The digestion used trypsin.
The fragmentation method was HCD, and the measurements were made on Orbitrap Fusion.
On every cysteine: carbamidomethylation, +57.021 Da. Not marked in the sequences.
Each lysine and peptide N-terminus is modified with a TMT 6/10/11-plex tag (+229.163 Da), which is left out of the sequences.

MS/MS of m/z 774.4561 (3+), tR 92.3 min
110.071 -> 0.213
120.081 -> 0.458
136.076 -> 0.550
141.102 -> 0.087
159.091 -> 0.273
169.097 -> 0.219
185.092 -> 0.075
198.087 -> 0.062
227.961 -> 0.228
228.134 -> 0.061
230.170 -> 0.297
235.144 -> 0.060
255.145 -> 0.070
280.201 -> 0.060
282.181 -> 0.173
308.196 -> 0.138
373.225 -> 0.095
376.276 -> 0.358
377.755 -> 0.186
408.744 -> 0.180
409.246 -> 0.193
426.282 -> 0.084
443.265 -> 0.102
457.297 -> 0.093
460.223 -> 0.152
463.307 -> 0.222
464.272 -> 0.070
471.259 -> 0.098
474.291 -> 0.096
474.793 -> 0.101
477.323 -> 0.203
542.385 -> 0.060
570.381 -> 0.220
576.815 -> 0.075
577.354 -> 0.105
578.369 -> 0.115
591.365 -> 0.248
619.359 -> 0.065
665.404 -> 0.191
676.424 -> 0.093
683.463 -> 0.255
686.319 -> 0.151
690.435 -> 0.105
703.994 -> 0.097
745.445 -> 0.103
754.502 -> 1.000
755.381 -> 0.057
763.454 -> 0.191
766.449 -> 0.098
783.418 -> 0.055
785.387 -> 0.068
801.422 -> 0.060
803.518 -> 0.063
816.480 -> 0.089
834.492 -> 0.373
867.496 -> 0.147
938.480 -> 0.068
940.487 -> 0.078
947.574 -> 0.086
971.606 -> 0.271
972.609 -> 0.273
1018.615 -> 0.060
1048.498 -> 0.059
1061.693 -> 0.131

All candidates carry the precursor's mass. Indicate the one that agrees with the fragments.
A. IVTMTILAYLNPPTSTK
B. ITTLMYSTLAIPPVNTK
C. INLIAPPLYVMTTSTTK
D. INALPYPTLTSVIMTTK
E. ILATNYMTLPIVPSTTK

C
Matched fragment ions of the b and y series: 3 for A, 4 for B, 11 for C, 4 for D and 4 for E.

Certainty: secure, 99%
Identified fragments: 136.08: imm Y, 230.17: cleaved tag, 282.18: int IAP, 308.20: int PPL, 376.28: y1+, 457.30: b2+, 471.26: int PPLY, 477.32: y2+, 542.39: a3+, 570.38: b3+, 578.37: y3+, 665.40: y4+, 683.46: b4+, 754.50: b5+, 766.45: y5+, 867.50: y6+, 1061.69: b8+